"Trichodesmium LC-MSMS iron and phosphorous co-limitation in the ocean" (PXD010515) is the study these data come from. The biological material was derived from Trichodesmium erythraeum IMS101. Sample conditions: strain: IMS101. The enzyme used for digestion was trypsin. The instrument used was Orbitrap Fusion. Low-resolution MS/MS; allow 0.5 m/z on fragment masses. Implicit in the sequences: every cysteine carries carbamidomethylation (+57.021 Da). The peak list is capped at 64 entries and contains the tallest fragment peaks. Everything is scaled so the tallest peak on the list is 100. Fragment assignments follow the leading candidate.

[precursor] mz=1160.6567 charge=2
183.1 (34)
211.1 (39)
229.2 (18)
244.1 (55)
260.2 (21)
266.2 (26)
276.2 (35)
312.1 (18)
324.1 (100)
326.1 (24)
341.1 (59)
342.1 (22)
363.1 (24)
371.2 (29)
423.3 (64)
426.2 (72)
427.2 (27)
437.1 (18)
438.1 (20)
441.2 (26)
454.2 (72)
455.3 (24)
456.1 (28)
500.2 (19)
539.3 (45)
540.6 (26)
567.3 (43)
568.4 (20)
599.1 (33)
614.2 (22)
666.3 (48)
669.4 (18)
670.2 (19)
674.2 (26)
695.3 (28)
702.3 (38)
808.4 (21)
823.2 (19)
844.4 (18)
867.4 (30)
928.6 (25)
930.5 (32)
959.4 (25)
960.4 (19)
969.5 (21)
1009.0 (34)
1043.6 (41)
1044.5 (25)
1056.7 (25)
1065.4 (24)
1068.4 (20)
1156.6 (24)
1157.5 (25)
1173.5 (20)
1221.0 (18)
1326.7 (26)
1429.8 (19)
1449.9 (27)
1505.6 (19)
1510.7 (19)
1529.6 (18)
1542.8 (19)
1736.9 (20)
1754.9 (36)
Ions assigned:
* 260.2 = y2 +LK
* 702.3 = y6
* 928.6 = y8 +LL
* 1043.6 = y9 +D
* 1156.6 = y10 +L
* 1326.7 = y12 +GL
* 244.1 = b2 +DQ
* 341.1 = b3 +P
* 454.2 = b4 +I
* 567.3 = b5 +I
* 666.3 = b6 +V
* 371.2 = y3-H2O
* 1736.9 = y16-NH3
* 324.1 = b3-NH3
* 437.1 = b4-NH3
* 426.2 = a4
* 539.3 = a5
* 455.3 = b4 isotope
* 568.4 = b5 isotope
* 1044.5 = y9 isotope
Ranking:
* DQPIIVLNTGLLDLLNQAELK - confident, 99%
Formula: C104H178N26O33
Cleavages seen: 11 of 20
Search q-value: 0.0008
From protein: Peptidase M48, Ste24p (Tery_0762, Q117Y5)